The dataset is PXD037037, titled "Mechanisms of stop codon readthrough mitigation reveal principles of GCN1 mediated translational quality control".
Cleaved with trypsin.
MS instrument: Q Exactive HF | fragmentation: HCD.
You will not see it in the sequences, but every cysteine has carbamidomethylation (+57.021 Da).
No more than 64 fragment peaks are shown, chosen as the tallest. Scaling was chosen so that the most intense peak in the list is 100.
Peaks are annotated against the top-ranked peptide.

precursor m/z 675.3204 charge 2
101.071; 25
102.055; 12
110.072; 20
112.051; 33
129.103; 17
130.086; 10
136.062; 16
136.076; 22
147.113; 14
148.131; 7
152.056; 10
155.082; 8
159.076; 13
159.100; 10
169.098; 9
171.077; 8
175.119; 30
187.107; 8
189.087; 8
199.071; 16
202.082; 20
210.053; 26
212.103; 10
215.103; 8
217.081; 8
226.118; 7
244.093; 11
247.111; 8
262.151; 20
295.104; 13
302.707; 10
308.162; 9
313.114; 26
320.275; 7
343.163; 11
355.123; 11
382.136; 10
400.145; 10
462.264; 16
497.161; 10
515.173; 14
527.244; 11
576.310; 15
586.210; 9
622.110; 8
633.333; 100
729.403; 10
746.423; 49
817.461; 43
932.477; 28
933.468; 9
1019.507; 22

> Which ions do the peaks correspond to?
a1 (102.055); y1 (175.119); a2 (189.087); b2-H2O (199.071); int(SN) (202.082); b2 (217.081); y2 (262.151); y6-H2O²⁺ (308.162); b3-H2O (313.114); b4-H2O (400.145); y4 (462.264); b5-H2O (515.173); y5 (576.310); b6-H2O (586.210); y6 (633.333); y7-NH3 (729.403); y7 (746.423); y8 (817.461); y9 (932.477); y10 (1019.507)

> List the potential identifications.
* ESNSDALGNSISR (99%)

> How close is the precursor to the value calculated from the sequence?
From the calculated m/z, 675.3182, an error of +3.2 ppm follows.